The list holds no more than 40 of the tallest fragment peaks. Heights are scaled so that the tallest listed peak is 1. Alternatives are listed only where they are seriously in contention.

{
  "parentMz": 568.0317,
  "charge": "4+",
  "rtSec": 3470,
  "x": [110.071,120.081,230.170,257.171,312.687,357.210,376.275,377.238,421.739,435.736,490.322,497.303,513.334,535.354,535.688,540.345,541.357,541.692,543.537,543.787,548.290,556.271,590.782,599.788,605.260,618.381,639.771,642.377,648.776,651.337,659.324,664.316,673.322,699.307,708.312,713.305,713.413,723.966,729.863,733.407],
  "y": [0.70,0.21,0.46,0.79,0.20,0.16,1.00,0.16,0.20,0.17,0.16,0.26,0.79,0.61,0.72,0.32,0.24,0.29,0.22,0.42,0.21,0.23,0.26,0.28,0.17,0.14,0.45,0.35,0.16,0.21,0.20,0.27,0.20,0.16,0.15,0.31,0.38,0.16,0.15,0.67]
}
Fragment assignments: {"110.071": "imm H", "120.081": "imm F", "230.170": "intact tag", "257.171": "y2++", "312.687": "y3-H2O++", "357.210": "y4++", "376.275": "y1", "377.238": "b1", "435.736": "b5++", "490.322": "b2", "513.334": "y2", "543.537": "parent-H3PO4++++", "543.787": "parent-H3PO4++++ 13C", "556.271": "b8-H3PO4++", "599.788": "b9-H3PO4++", "605.260": "b8++", "618.381": "b3", "639.771": "b9-H2O++", "642.377": "y3", "648.776": "b9++", "651.337": "y10-H3PO4++", "673.322": "b10-H3PO4++", "713.305": "b10-H2O++", "713.413": "y4", "729.863": "b11-H3PO4++", "733.407": "b4"}
Interpretation: (tmt)-FLQDHGS(ph)DSFLAEHK(tmt) (strong, 90%); or (tmt)-FLQDHGSDS(ph)FLAEHK(tmt) (very weak, 5%)
The site of the modification is ambiguous.
PTMs: a TMT 6/10/11-plex tag on the N-terminus, phosphorylation on S7 and a TMT 6/10/11-plex tag on K15
Molecular formula: C93[13C]8H152N23[15N]2O32P
Calculated monoisotopic mass: 2268.0982 Da
Cleavages seen: 11 of 14
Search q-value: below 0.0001
Species: Mus musculus
Observed mass: 2268.098 Da
Order not fixed by the main ion series: G6-D8, F10-L11

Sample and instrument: Sample: Mus musculus. Experimental condition: strain: C57BL/6J; material: quadriceps muscle; extract: TiO2 phosphopeptide enrichment (acetyl-lysine flow-through); sex: female; mixed groups: young, aged, aged + Corylin, pooled reference. Cleaved with trypsin. Acquired on Orbitrap Fusion Lumos.